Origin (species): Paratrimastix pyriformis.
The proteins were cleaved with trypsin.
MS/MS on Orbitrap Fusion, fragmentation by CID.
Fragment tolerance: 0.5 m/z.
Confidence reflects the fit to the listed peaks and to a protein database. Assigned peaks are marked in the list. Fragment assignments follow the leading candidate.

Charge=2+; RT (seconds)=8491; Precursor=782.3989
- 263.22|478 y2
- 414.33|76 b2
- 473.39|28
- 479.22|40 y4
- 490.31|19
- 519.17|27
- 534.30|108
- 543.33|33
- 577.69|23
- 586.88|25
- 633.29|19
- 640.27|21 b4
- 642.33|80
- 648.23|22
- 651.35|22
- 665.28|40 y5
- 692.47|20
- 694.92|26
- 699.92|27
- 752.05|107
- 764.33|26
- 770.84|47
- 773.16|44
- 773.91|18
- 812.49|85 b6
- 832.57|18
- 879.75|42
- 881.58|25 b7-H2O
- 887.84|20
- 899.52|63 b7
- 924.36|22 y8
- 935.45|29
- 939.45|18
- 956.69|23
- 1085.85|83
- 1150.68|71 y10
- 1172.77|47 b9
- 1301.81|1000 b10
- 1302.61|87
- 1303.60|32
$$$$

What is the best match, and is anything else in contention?
[TMT6plex]-AIPETASWSEPF (confidence 99%)

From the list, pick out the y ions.
y2, y4, y5, y8 and y10.

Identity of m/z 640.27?
Ion: b4. m/z: 640.27. Corresponds to the first 4 residues (AIPE), charge 1+.

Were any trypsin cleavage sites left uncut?
No missed cleavages.

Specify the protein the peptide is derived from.
NAD-dependent epimerase/dehydratase family protein (PAPYR_2414, A0ABQ8USP5), residues 5571 to 5582.